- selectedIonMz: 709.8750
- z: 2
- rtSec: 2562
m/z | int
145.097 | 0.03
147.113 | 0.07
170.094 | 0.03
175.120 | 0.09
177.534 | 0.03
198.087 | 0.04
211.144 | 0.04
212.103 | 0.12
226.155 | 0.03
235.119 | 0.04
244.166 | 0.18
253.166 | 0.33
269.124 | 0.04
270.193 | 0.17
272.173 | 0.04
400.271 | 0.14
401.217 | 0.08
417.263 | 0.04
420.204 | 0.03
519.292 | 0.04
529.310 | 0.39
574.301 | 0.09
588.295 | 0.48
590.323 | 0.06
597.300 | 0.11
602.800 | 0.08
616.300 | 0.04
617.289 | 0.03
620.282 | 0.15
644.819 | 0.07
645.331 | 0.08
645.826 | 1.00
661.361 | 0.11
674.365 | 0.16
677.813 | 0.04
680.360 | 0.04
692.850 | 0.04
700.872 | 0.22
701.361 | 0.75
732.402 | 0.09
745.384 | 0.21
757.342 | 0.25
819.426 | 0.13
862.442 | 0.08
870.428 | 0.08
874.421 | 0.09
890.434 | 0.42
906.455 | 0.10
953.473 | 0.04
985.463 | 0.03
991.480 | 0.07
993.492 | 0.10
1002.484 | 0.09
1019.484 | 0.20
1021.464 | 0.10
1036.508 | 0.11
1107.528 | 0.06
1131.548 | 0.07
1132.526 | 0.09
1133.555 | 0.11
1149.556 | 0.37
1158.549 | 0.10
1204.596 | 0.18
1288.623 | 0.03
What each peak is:
* 701.36 = precursor-NH3 2+
* 588.30 = b_9 2+
* 890.43 = b_7
* 529.31 = y_4
* 1149.56 = y_9
* 253.17 = b_2-NH3
* 700.87 = precursor-H2O 2+
* 745.38 = y_6
* 1019.48 = b_8
* 244.17 = y_2
* 270.19 = b_2
* 674.37 = b_5
* 400.27 = y_3
* 1158.55 = b_9-NH3
* 874.42 = y_7
* 1002.48 = y_8
* 1132.53 = y_9-NH3
* 862.44 = a_7
* 1131.55 = y_9-H2O
* 644.82 = y_10-NH3 2+
* 991.48 = a_8
* 147.11 = y_1
* 417.26 = b_3
* 226.16 = y_2-H2O
* 1288.62 = y_10-NH3
* 985.46 = y_8-NH3
Ranking: {"IRFQESEERPK": "confident"}
Monoisotopic mass: 1417.7314 Da
Precursor mass error: +2.9 ppm
Cleavages seen: 8 of 10
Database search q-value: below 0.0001
Species: Homo sapiens

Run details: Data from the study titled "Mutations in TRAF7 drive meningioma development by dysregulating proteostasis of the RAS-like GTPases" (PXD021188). The sample was obtained from Homo sapiens. The protease used was trypsin. Measured on Q Exactive HF.